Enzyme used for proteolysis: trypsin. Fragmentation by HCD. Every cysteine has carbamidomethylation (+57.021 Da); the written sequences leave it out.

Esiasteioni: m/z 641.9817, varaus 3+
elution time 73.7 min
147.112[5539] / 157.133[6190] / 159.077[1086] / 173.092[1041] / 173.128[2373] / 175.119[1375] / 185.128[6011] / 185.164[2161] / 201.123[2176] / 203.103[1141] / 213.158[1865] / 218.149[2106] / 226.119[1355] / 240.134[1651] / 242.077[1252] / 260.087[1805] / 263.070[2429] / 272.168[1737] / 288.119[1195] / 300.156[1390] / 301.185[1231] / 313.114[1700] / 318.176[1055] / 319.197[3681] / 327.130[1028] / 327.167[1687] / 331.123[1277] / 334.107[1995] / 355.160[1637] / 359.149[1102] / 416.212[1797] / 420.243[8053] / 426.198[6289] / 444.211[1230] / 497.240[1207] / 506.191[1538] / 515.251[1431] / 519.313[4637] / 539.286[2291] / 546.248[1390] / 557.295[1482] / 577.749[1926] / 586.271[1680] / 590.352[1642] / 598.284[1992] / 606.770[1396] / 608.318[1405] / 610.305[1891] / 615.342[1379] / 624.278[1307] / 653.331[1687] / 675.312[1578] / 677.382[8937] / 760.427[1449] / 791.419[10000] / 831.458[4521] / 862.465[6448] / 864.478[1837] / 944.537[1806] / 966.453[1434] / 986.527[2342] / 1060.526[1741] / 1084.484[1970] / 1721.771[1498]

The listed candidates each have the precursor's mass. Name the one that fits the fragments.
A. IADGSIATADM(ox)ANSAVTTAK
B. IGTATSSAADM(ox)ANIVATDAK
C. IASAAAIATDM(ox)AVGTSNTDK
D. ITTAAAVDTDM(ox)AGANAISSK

A = IADGSIATADM(ox)ANSAVTTAK.

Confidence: 99%
Peak labels:
y1	147.112
y2	218.149
y3	319.197
y4	420.243
y5	519.313
y6	590.352
y7	677.382
y8	791.419
y9	862.465
y12++	598.284
b2	185.128
b3	300.156
b5	444.211
b6	557.295
y2-NH3	201.123
y3-H2O	301.185
y11-CH4SO	1060.526
y14-H2O++	675.312
y18-H2O	1721.771
b5-H2O	426.198
b6-H2O	539.286
a2	157.133
a5	416.212
int SA	159.077
int AT	173.092
int TT	203.103
int DGS-H2O	242.077
int DGS	260.087
int DM(ox)	263.070
int TAD	288.119
int ADGS	331.123
int ADM(ox)	334.107